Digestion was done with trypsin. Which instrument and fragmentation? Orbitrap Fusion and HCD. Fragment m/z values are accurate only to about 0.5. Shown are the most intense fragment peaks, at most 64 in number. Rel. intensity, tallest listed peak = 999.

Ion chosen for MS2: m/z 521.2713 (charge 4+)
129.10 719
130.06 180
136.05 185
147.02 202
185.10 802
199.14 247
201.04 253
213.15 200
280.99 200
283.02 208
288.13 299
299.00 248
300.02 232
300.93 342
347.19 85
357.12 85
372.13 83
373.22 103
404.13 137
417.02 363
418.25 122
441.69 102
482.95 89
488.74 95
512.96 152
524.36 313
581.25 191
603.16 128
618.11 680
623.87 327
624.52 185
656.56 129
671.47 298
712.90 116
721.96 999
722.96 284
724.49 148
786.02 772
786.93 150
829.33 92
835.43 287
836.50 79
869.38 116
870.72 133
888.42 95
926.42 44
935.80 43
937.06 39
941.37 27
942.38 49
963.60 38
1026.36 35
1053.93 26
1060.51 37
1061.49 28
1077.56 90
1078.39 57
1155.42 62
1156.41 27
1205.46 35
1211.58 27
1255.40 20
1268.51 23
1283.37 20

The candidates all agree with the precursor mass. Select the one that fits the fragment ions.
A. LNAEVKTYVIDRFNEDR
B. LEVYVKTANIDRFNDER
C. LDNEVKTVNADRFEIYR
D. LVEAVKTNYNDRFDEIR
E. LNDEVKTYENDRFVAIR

D
The number of matched b and y ions is 5 for A, 7 for B, 3 for C, 14 for D and 4 for E.

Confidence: 99%
Fragment ions:
* 288.13 = y2
* 417.02 = y3
* 835.43 = y6
* 671.47 = y10²⁺
* 721.96 = y11²⁺
* 786.02 = y12²⁺
* 524.36 = y12³⁺
* 870.72 = y14²⁺
* 581.25 = y14³⁺
* 935.80 = y15²⁺
* 213.15 = b2
* 624.52 = b11²⁺
* 712.90 = y11-H2O²⁺
* 926.42 = y15-H2O²⁺
* 724.49 = b7-NH3
* 185.10 = a2
* 136.05 = imm(Y)
* 836.50 = y6 M+1